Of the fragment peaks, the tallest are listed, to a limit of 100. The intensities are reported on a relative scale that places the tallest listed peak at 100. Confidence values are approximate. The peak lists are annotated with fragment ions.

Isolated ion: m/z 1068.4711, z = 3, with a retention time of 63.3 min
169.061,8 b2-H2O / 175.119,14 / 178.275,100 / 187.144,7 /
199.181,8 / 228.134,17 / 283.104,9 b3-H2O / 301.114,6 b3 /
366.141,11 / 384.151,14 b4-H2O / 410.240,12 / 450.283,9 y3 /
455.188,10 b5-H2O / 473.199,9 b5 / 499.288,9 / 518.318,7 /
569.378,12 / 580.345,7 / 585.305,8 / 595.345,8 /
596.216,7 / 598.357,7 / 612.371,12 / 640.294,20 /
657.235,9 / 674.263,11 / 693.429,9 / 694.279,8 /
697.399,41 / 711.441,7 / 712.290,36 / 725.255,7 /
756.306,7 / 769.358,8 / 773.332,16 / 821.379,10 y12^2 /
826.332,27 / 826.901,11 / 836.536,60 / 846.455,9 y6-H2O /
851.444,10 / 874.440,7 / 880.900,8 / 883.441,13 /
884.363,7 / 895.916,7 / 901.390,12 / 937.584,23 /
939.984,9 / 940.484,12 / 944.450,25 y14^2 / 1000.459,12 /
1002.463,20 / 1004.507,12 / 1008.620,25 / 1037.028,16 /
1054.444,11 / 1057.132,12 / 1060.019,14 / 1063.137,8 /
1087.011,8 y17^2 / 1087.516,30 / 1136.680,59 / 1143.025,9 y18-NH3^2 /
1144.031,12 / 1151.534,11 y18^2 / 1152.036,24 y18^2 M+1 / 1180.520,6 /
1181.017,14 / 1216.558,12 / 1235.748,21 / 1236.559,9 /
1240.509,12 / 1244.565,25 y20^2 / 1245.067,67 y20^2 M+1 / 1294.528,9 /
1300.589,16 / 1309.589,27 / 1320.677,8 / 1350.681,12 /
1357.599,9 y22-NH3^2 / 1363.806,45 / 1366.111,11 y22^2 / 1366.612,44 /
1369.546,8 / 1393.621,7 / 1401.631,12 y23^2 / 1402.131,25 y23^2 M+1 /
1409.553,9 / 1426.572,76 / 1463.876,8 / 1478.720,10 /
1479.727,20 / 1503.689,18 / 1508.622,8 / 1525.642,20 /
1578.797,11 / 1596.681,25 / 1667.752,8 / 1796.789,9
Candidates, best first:
1) EGNTANEGEEGLDVFSW[+15.9949]TEEEEREFRK (0.35)
2) something else (0.65)
Observed mass: 3202.391 Da

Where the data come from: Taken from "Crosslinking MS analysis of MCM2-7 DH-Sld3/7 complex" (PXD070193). Source organism: Saccharomyces cerevisiae. Sample conditions: run type: fraction series; material: purified MCM2-7 double hexamer-Sld3/Sld7 protein complex; treatment: BS3 crosslinking; dose: 5 mM BS3; extract: tryptic peptides, size exclusion enriched crosslinked peptides; fraction: SEC fraction 8. Proteolytic enzyme: trypsin. Instrument of acquisition: Orbitrap Fusion Lumos.